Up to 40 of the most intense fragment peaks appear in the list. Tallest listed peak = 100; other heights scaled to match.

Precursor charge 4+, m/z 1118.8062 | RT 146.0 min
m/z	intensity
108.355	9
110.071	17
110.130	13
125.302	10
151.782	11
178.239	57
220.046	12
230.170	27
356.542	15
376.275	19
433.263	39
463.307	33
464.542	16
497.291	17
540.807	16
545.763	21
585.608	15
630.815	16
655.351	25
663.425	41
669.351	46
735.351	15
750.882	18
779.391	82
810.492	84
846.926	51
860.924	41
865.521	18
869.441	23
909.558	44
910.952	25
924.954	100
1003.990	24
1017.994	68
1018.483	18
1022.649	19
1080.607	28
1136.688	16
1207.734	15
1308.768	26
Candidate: (tmt)-YK(tmt)DQSPC(cam)YGYQWVSAENEEAYHTANLVFSLSK(tmt) 99%
Modified residues: a TMT 6/10/11-plex tag on the N-terminus, a TMT 6/10/11-plex tag on K2, carbamidomethylation on C7 and a TMT 6/10/11-plex tag on K32; Precursor mass error: -1.8 ppm; Intensity explained: 68%; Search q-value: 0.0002; Observed mass: 4471.196 Da
Peak assignments: 376.275 y1 +K(tmt), 463.307 y2 +S, 663.425 y4 +SL, 810.492 y5 +F, 909.558 y6 +V, 1022.649 y7 +L, 1136.688 y8 +N, 1207.734 y9 +A, 1308.768 y10 +T, 865.521 b3 +(tmt)-YK(tmt)D, 433.263 b3²⁺, 497.291 b4²⁺ +Q, 1080.607 b5 +S, 540.807 b5²⁺, 669.351 b7²⁺ +PC(cam), 750.882 b8²⁺ +Y, 779.391 b9²⁺ +G, 860.924 b10²⁺ +Y, 924.954 b11²⁺ +Q, 1017.994 b12²⁺ +W, 110.071 H immonium, 230.170 whole tag

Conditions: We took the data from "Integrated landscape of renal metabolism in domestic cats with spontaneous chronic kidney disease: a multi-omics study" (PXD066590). Derived from Felis catus. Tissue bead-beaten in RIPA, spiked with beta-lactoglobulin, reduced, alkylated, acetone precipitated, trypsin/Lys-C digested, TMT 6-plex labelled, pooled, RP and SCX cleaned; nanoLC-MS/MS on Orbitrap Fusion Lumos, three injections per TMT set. Experimental condition: material: kidney medulla. Enzyme used for proteolysis: trypsin. Measured on Orbitrap Fusion Lumos.